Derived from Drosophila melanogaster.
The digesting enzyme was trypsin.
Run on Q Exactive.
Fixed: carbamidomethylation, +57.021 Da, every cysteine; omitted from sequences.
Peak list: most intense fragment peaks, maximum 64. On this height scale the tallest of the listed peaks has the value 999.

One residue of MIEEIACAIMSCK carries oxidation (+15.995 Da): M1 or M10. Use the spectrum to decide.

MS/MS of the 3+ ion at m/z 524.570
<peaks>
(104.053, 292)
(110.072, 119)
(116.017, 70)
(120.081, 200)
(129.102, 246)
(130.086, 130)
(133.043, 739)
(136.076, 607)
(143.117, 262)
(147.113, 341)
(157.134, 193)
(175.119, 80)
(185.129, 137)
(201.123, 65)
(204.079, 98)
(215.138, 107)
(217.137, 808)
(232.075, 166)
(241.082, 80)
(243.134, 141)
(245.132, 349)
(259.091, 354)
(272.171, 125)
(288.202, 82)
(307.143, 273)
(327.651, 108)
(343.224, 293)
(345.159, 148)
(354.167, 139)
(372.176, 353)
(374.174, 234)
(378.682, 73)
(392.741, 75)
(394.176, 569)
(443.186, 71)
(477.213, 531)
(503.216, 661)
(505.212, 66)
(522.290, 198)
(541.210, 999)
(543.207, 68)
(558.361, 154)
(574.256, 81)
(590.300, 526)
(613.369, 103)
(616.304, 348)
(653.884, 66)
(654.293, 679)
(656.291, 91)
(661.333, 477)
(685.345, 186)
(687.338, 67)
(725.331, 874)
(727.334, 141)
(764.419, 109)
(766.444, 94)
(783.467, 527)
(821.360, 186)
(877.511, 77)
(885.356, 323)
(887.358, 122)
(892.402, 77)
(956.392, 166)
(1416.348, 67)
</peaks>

The evidence from y4 at 541.210, y5 at 654.293 and y6 at 725.331 fits M10 and not M1. The peptide is MIEEIACAIM(ox)SCK, with the modification on M10.

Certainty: very strong
Labelled peaks: {"147.113": "y1", "307.143": "y2", "394.176": "y3", "541.210": "y4", "654.293": "y5", "327.651": "y5^2+", "725.331": "y6", "885.356": "y7", "443.186": "y7^2+", "956.392": "y8", "245.132": "b2", "374.174": "b3", "503.216": "b4", "616.304": "b5", "687.338": "b6", "129.102": "y1-H2O", "130.086": "y1-NH3", "477.213": "y4-CH4SO", "590.300": "y5-CH4SO", "661.333": "y6-CH4SO", "354.167": "y6-H2O^2+", "821.360": "y7-CH4SO", "892.402": "y8-CH4SO", "217.137": "a2", "157.134": "int. IA-CO", "185.129": "int. IA", "204.079": "int. AC-CO", "215.138": "int. IE-CO", "232.075": "int. AC", "241.082": "int. EE-H2O", "243.134": "int. IE", "259.091": "int. EE", "345.159": "int. IAC", "372.176": "int. IEE", "104.053": "immonium M", "133.043": "immonium C(cam)"}